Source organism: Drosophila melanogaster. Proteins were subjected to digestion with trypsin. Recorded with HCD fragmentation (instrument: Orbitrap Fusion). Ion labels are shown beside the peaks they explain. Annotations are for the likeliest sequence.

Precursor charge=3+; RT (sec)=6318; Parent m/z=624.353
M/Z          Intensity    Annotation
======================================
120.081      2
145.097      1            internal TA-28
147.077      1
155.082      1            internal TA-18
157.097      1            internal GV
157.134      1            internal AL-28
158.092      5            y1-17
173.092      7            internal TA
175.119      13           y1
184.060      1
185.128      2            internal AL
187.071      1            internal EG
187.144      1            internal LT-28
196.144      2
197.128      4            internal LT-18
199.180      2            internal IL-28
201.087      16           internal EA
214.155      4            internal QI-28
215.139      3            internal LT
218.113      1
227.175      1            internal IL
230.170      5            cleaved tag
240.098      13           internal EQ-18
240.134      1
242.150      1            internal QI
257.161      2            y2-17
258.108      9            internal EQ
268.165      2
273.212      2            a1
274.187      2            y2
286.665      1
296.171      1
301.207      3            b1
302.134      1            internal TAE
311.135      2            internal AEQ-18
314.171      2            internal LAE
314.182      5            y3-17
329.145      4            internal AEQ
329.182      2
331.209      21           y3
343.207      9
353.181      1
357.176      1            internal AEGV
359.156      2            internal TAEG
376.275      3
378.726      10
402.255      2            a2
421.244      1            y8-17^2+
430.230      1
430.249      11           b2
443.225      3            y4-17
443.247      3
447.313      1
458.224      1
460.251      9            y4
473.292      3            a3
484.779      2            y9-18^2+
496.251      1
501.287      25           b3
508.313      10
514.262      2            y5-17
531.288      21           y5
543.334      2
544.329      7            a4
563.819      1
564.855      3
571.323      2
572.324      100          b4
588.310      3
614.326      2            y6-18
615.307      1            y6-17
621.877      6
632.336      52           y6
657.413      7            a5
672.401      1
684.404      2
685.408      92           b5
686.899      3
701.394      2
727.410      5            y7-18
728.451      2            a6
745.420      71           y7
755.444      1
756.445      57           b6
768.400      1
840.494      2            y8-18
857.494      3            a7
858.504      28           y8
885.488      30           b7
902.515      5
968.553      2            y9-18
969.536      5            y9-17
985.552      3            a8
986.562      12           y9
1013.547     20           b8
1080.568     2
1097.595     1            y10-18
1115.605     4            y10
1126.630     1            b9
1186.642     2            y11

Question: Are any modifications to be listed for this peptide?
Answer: Yes. Mods: a TMT 6/10/11-plex tag on the N-terminus.

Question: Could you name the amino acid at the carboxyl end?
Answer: Arginine, i.e. R.

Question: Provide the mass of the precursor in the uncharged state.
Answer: Mass (neutral) 1870.037 Da, computed as (m/z − 1.00728) × 3.

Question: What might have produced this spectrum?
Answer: [+229.1629]-AEAALAEQILTAEGVR 99%